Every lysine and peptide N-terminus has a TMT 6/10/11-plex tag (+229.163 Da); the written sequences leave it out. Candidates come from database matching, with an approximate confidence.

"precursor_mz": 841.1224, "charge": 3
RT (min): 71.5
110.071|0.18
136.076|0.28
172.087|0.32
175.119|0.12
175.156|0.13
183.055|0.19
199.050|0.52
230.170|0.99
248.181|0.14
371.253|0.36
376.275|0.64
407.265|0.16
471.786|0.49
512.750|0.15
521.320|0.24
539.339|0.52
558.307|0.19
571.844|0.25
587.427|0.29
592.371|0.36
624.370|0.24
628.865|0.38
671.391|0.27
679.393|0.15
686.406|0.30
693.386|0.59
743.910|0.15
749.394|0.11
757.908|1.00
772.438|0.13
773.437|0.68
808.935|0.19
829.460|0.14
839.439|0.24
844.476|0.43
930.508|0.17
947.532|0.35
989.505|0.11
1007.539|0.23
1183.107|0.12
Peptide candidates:
* KPEEVTNEEYASFYK | 99%
Molecular formula: C107[13C]12H180N21[15N]3O35
Monoisotopic mass: 2520.3357 Da
Error: +3.8 ppm
Share of listed intensity explained: 63%
Order taken from the database: P2-E3
What each peak is: imm(Y) = 136.08, whole tag = 230.17, y1 = 376.28, b3^2 = 407.27, b4^2 = 471.79, b5^2 = 521.32, y2 = 539.34, b6^2 = 571.84, b1 = 587.43, b7^2 = 628.87, y3 = 686.41, b8^2 = 693.39, b9-NH3^2 = 749.39, b9^2 = 757.91, y4 = 773.44, b10^2 = 839.44, y5 = 844.48, y6 = 1007.54

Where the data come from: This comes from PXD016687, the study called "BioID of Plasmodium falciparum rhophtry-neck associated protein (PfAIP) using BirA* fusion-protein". Species: Plasmodium falciparum. Conditions of this sample: material: schizont-infected erythrocytes; genotype: PfAIP-2xFKBP-GFP with mCherry-FRB-BirA* ligase; extract: streptavidin enrichment of biotinylated proteins; method: TMT labelling, nanoLC-MS/MS Q Exactive Plus, positive DDA; mixed samples: rapalog-treated and untreated. Digested with trypsin.